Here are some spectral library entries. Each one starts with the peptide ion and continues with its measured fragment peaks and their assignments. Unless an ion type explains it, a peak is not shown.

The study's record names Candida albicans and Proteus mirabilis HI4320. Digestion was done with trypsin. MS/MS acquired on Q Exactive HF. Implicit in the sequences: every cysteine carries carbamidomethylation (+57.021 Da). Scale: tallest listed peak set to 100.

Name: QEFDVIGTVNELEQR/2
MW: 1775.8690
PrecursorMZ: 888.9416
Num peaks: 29
120.081 46 imm(F)
175.119 21 y1
230.114 22 a2
240.098 24 b2-H2O
241.081 13 b2-NH3
258.109 26 b2
263.103 45 int. FD
286.152 7 y2-NH3
303.178 33 y2
362.170 8 int. FDV
387.165 11 b3-H2O
388.151 21 b3-NH3
405.176 10 b3
432.221 9 y3
502.194 45 b4-H2O
503.179 41 b4-NH3
520.204 15 b4
545.305 17 y4
601.261 12 b5-H2O
602.251 7 b5-NH3
619.273 6 b5
771.366 6 b7-H2O
788.389 19 y6
988.506 18 y8
1045.528 100 y9
1158.614 58 y10
1257.680 16 y11
1372.711 13 y12
1519.779 14 y13
Posterior probability: 0.99